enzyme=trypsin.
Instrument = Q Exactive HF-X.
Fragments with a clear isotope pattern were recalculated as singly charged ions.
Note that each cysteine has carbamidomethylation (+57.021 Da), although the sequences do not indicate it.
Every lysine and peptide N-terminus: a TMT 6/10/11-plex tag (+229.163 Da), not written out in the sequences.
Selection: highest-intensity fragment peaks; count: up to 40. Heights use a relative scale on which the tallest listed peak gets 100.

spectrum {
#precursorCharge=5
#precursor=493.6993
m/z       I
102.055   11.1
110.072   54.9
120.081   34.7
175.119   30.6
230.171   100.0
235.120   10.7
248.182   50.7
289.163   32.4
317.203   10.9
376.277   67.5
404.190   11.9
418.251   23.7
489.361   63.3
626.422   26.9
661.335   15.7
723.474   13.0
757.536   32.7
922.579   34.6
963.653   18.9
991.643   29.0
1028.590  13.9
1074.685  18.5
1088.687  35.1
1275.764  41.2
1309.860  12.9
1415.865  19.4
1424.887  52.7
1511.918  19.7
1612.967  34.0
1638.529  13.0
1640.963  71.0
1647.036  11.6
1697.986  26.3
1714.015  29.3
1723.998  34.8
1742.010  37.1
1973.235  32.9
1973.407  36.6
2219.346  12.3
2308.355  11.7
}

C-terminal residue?
K, lysine.

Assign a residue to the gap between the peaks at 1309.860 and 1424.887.
The step is 115.027; aspartate (D) has residue mass 115.027 and matches it.

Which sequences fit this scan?
1. HLKKDDSETPHLK	confident, 99%

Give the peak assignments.
immonium E 102.055
immonium H 110.072
intact tag 230.171
y(1) 376.277
y(2) 489.361
y(3) 626.422
y(4) 723.474
b(5) 1309.860
b(6) 1424.887
b(7) 1511.918
a(8) 1612.967
b(8) 1640.963
a(9) 1714.015
b(9)-H2O 1723.998
b(9) 1742.010

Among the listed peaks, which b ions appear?
b5, b6, b7, b8 and b9.

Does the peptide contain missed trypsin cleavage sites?
Missed after K3 and K4; count 2.